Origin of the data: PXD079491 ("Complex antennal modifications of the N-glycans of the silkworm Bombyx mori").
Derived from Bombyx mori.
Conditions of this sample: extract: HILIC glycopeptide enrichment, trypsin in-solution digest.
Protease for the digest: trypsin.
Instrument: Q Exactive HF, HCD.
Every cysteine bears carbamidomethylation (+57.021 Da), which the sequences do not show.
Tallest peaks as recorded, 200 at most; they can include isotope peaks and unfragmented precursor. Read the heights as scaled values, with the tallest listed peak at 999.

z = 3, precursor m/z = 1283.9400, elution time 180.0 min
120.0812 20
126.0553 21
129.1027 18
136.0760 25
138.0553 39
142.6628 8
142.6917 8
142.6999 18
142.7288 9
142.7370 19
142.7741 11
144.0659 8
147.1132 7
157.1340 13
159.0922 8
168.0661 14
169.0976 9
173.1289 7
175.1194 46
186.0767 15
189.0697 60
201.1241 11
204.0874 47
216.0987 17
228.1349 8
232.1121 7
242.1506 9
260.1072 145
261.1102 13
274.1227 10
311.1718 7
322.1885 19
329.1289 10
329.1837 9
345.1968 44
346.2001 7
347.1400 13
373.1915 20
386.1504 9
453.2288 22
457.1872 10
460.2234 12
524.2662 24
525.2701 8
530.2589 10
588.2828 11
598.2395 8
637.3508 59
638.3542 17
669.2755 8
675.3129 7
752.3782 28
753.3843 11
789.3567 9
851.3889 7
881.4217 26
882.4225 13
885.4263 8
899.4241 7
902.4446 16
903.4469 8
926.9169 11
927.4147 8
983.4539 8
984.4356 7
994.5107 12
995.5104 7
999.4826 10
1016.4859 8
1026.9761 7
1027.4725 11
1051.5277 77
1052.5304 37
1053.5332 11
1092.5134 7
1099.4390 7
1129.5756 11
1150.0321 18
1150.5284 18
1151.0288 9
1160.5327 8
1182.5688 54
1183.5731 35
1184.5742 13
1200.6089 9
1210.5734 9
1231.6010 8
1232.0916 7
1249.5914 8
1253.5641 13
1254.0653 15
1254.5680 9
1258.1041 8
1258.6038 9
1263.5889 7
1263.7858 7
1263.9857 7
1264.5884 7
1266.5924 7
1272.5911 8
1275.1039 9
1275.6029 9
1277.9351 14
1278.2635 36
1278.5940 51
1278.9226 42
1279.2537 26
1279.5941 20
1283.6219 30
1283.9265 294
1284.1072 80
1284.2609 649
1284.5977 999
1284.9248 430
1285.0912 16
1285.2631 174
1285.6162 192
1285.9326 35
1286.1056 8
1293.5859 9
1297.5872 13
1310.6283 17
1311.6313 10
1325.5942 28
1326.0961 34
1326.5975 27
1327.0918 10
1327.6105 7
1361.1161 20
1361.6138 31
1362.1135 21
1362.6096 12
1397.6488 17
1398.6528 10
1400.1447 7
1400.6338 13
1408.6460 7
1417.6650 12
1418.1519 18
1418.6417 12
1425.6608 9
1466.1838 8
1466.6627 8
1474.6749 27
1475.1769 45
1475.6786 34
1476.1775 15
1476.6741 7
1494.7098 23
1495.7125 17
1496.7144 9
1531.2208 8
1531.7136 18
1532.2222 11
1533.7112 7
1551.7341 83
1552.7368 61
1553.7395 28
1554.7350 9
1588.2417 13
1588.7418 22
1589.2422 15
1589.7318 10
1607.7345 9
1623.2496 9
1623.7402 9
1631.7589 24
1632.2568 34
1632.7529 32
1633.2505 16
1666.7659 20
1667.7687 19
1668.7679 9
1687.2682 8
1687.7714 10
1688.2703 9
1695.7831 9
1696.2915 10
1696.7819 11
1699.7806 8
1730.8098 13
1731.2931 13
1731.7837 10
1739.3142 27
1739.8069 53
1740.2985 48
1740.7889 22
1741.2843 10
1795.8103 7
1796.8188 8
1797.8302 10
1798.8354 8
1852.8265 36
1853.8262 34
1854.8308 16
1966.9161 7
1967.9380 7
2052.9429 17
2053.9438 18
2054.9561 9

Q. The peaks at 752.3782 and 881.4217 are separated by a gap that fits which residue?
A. The peaks are 129.0435 apart, matching glutamate (E) with residue mass 129.0426.

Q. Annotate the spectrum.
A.
y1 +R	175.12
y2 +F	322.19
y3 +M	453.23
y4 +A	524.27
y5 +L	637.35
y6 +D	752.38
y7 +E	881.42
y8 +L	994.51
y9 +G	1051.53
y10 +M	1182.57
y11 +Q	1310.63
y12 +S	1397.65
y13 +P	1494.71
y14 +G	1551.73
y15 +D	1666.77
y16 +E	1795.81
y17 +G	1852.83
y17 2+	926.92
y18 2+ +I	983.45
y19 +S	2052.94
y19 2+	1026.98
y23 2+	1253.56
y25 2+ +GS	1325.59
y26 2+ +A	1361.12
y27 2+ +L	1417.67
y28 2+ +N	1474.67
y29 2+ +I	1531.22
y30 2+ +N	1588.24
y31 2+ +S	1631.76
y32 2+ +Q	1695.78
y33 2+ +S	1739.31
b2 +MG	189.07
b3 +A	260.11
b4 +I	373.19
b5 +S	460.22
b6 +Q	588.28
b7 +S	675.31
b8 +N	789.36
b9 +I	902.44
b10 +N	1016.49
b11 +L	1129.58
b12 +A	1200.61
b18 2+	899.42
b20 2+ +SI	999.48
b22 2+ +GE	1092.51
b23 2+ +D	1150.03
b28 2+	1400.14
y14-H2O	1533.71
y27-H2O 2+	1408.65
y31-NH3 2+	1623.25
y32-NH3 2+	1687.27
a3	232.11
a4	345.20
p-H2O 3+	1277.94
p-NH3 3+	1278.26
p 3+	1283.93
internal IS-CO	173.13
internal IS	201.12
internal SQ	216.10
internal NI	228.13
internal GAI	242.15
internal ISQ-H2O	311.17
internal SQM-H2O	329.13
internal ISQ	329.18
internal SQM	347.14
imm(F)	120.08
b3 M+1	261.11
a4 M+1	346.20
y4 M+1	525.27
y5 M+1	638.35
y6 M+1	753.38
y7 M+1	882.42
b9 M+1	903.45
y17 2+ M+1	927.41
y8 M+1	995.51
y19 2+ M+1	1027.47
y9 M+1	1052.53
y9 M+2	1053.53
b23 2+ M+1	1150.53
b23 2+ M+2	1151.03
y10 M+1	1183.57
y10 M+2	1184.57
y23 2+ M+1	1254.07
y23 2+ M+2	1254.57
p-NH3 3+ M+1	1278.59
p-NH3 3+ M+2	1278.92
p-NH3 3+ M+3	1279.25
p 3+ M+1	1284.26
p 3+ M+2	1284.60
p 3+ M+3	1284.92
y11 M+1	1311.63
y25 2+ M+1	1326.10
y25 2+ M+2	1326.60
y25 2+ M+3	1327.09
y26 2+ M+1	1361.61
y26 2+ M+2	1362.11
y26 2+ M+3	1362.61
y12 M+1	1398.65
y28 2+ M+1	1475.18
y28 2+ M+2	1475.68
y28 2+ M+3	1476.18
y13 M+1	1495.71
y13 M+2	1496.71
y29 2+ M+1	1531.71
y29 2+ M+2	1532.22
y14 M+1	1552.74
y14 M+2	1553.74
y14 M+3	1554.74
y30 2+ M+1	1588.74
y30 2+ M+2	1589.24
y30 2+ M+3	1589.73
y31-NH3 2+ M+1	1623.74
y31 2+ M+1	1632.26
y31 2+ M+2	1632.75
y31 2+ M+3	1633.25
y15 M+1	1667.77
y15 M+2	1668.77
y32-NH3 2+ M+1	1687.77
y32-NH3 2+ M+2	1688.27
y32 2+ M+1	1696.29
y32 2+ M+2	1696.78
y33 2+ M+1	1739.81
y33 2+ M+2	1740.30
y33 2+ M+3	1740.79
y16 M+1	1796.82
y16 M+2	1797.83
y16 M+3	1798.84
y17 M+1	1853.83
y17 M+2	1854.83
y19 M+1	2053.94
y19 M+2	2054.96

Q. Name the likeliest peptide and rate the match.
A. MGAISQSNINLAGSHCGVSIGEDGPSQMGLEDLAMFR
Conf.: 0.99

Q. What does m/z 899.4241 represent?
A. m/z 899.4241 = b18 2+; the first 18 residues (MGAISQSNINLAGSHCGV), charge 2+.

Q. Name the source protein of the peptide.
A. transketolase (692848, Q2F645), residues 402 to 438.